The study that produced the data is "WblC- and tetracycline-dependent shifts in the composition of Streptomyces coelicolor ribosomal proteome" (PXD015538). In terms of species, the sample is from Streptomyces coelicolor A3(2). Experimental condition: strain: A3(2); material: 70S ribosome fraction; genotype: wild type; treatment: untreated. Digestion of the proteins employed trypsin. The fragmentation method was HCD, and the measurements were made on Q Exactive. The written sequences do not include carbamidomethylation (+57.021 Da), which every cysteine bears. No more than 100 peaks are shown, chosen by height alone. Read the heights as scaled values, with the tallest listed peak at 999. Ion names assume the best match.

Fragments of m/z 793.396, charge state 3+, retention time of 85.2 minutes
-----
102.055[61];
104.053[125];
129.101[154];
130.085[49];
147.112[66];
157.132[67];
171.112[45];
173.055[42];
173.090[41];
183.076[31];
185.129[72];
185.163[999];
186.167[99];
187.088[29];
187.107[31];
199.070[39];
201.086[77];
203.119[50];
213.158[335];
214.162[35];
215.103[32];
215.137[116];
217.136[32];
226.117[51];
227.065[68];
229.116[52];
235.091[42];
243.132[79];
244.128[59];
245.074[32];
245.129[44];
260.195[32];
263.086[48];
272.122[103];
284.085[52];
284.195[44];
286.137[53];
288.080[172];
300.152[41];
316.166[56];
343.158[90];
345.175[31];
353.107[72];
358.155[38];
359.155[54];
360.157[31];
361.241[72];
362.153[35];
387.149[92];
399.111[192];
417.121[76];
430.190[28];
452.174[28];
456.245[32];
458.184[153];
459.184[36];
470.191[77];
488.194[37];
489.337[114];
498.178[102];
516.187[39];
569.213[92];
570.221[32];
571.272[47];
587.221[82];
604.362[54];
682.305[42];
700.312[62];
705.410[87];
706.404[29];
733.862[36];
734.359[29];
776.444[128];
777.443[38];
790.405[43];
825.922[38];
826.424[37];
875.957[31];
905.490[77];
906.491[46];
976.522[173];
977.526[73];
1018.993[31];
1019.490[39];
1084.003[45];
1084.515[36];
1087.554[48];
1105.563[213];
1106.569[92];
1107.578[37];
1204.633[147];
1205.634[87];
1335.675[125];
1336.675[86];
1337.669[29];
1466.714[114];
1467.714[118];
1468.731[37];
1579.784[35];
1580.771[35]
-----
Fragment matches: 102.06 imm. E; 104.05 imm. M; 129.10 y1-H2O; 130.09 y1-NH3; 147.11 y1; 157.13 internal-AI-CO; 171.11 internal-VA; 173.06 internal-DG; 173.09 internal-AT; 183.08 internal-EA-H2O; 185.13 internal-AI; 185.16 a2; 186.17 a2 isotope; 187.11 internal-DV-CO; 201.09 internal-EA; 213.16 b2; 214.16 b2 isotope; 215.10 internal-DV; 215.14 internal-TI; 217.14 internal-IM-CO; 227.07 internal-ED-H2O; 229.12 internal-VE; 235.09 internal-MM-CO; 243.13 internal-LE; 244.13 internal-DK; 245.07 internal-ED; 245.13 internal-IM; 260.20 y2; 263.09 internal-MM; 272.12 internal-GDV; 284.20 internal-VAI; 286.14 internal-DVA; 288.08 internal-DGD; 300.15 internal-VEA; 316.17 internal-AIM; 343.16 internal-GDVA; 345.18 internal-TDK; 360.16 internal-MVE; 361.24 y3; 362.15 internal-MMV; 387.15 internal-DGDV; 417.12 internal-EDGD; 489.34 y4; 604.36 y5; 705.41 y6; 733.86 y13 2+; 734.36 y13 2+ isotope; 776.44 y7; 777.44 y7 isotope; 790.41 y14 2+; 825.92 y15 2+; 826.42 y15 2+ isotope; 905.49 y8; 906.49 y8 isotope; 976.52 y9; 977.53 y9 isotope; 1018.99 y19 2+; 1019.49 y19 2+ isotope; 1087.55 y10-H2O; 1105.56 y10; 1106.57 y10 isotope; 1107.58 y10 2nd isotope; 1204.63 y11; 1205.63 y11 isotope; 1335.68 y12; 1336.68 y12 isotope; 1337.67 y12 2nd isotope; 1466.71 y13; 1467.71 y13 isotope; 1579.78 y14
Proposed sequence: VLEDGDVAIMMVEAEATDKTIK
Match confidence: very strong
Protein: Polyribonucleotide nucleotidyltransferase (pnp, Q8CJQ6); Residues: 190-211; Organism: Streptomyces coelicolor; Measured neutral mass: 2377.166 Da; Residues the ladder does not order: V1-L2, D4-V7